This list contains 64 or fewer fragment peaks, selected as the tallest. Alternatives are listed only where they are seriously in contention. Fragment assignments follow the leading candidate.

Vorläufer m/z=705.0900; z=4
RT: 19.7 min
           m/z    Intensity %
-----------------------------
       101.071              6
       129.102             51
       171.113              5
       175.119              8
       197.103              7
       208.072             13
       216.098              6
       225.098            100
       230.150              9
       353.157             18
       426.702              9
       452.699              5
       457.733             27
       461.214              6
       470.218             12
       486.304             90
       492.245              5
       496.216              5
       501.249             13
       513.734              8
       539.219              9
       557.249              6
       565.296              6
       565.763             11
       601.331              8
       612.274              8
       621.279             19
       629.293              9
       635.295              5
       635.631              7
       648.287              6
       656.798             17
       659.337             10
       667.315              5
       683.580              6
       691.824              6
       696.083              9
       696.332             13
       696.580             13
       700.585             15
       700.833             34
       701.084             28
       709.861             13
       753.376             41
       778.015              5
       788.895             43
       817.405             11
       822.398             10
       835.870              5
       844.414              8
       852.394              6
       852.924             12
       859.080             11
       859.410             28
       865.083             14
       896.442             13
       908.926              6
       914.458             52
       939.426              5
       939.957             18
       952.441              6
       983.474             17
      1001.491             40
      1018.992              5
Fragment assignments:
101.071 Q immonium
175.119 y1
197.103 a2
216.098 int SQ
225.098 b2
230.150 int TK
353.157 b3
426.702 b8^2
457.733 y8^2
461.214 b9-18^2
470.218 b9^2
486.304 y4
492.245 y9-18^2
501.249 y9^2
513.734 b10^2
539.219 b5
557.249 b11^2
565.296 y10^2
601.331 y5
612.274 b12-18^2
621.279 b12^2
635.295 b19^3
635.631 b19^3 iso1
648.287 b13-17^2
656.798 b13^2
659.337 y12^2
667.315 b6
700.585 prec-18^4
700.833 prec-17^4
701.084 prec-17^4 iso1
709.861 y13^2
753.376 y14^2
778.015 b23^3
788.895 y15^2
817.405 y7
822.398 y24^3
835.870 b17-18^2
844.414 y16-17^2
852.394 b8
852.924 y16^2
865.083 y25^3
896.442 y17^2
908.926 b18^2
914.458 y8
939.426 b9
939.957 y18^2
952.441 b19^2
983.474 y19^2
1001.491 y9
1018.992 y20^2
Candidate: SHQGEKNASSSQASTSTKSPSEDPLTR
Chance of being right: 0.99
PTMs: none | Precursor error: +4.8 ppm | Cleavages seen: 20 of 26 | Order not fixed by the main ion series: S1-H2, G4-E5, S16-T17, S21-E22, P24-T26

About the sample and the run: The biological source of the sample is Homo sapiens. Sample conditions: strain: K562; material: nuclear fraction; extract: total protein; method: nanoLC-MS/MS Q Exactive Plus, data-dependent. The enzyme used for digestion was trypsin. Fragmentation used: HCD.